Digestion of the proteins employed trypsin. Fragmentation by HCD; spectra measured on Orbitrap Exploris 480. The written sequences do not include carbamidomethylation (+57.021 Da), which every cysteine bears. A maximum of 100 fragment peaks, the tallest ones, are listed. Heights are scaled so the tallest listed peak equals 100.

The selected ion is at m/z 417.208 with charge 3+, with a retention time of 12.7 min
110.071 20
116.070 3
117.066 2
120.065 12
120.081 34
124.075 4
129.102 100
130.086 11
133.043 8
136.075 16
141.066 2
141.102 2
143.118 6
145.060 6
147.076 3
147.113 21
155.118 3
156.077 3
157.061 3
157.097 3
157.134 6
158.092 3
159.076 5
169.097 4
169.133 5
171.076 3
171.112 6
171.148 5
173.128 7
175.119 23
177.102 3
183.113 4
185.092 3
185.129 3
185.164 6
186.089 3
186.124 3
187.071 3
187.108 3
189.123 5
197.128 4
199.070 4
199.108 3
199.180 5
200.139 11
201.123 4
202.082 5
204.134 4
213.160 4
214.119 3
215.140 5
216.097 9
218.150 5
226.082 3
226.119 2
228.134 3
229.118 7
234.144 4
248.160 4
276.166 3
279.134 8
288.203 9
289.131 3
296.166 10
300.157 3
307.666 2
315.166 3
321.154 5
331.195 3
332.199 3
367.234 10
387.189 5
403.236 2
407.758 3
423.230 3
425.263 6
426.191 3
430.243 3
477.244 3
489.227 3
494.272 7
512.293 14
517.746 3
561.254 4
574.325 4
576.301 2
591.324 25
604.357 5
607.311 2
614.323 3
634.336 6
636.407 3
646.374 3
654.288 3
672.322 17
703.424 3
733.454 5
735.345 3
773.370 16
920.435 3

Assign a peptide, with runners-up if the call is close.
* KSGGFTCSHLR (99%)

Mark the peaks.
imm(H) 110.071; imm(F) 120.081; imm(C(cam)) 133.043; y1-NH3 158.092; y1 175.119; b2-NH3 199.108; internal-SGG 202.082; y2 288.203; y6^2 387.189; y3 425.263; b5 477.244; y4 512.293; y9^2 517.746; y10^2 561.254; y5 672.322; y6 773.370; y7 920.435

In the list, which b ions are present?
b5.

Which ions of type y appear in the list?
y1, y2, y3, y4, y5, y6, y7, y9 and y10.